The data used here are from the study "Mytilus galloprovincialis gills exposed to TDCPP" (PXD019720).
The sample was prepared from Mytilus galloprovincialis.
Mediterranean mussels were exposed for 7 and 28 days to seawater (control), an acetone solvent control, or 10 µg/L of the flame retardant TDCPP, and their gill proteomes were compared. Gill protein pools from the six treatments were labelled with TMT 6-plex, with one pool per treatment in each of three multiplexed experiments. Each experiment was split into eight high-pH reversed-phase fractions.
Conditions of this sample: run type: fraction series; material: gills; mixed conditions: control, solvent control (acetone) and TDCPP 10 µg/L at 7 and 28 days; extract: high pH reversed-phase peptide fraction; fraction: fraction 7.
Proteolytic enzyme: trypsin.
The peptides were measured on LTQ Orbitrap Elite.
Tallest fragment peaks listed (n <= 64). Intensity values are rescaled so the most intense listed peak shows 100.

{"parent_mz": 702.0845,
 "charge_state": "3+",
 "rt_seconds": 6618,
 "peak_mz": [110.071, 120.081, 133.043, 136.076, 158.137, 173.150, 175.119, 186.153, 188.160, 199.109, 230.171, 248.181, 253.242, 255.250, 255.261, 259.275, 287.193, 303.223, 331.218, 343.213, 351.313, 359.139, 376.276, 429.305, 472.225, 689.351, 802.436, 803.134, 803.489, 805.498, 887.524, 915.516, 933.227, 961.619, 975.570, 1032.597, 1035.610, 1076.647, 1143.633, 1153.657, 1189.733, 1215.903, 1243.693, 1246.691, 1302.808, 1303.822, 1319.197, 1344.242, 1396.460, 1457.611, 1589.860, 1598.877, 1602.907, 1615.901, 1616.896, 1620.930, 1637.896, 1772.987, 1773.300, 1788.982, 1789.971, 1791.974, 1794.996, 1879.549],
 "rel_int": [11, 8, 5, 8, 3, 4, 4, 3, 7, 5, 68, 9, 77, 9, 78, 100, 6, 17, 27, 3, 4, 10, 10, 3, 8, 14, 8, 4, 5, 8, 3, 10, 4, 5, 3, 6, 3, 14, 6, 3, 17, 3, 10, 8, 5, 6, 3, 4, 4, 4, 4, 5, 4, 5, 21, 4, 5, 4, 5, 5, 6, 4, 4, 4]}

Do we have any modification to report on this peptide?
The answer is yes: a TMT 6/10/11-plex tag on the N-terminus, carbamidomethylation on C4, a TMT 6/10/11-plex tag on K11 and a TMT 6/10/11-plex tag on K12.

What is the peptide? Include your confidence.
(tmt)-TPTC(cam)LLLDNNK(tmt)K(tmt), probability 99%

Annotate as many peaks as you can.
133.043	imm C(cam)
230.171	intact tag
303.223	a1
331.218	b1
376.276	y1
689.351	b4
802.436	b5
887.524	y11++
915.516	b6
961.619	y4
1076.647	y5
1143.633	b8
1189.733	y6
1302.808	y7
1303.822	y7 iso1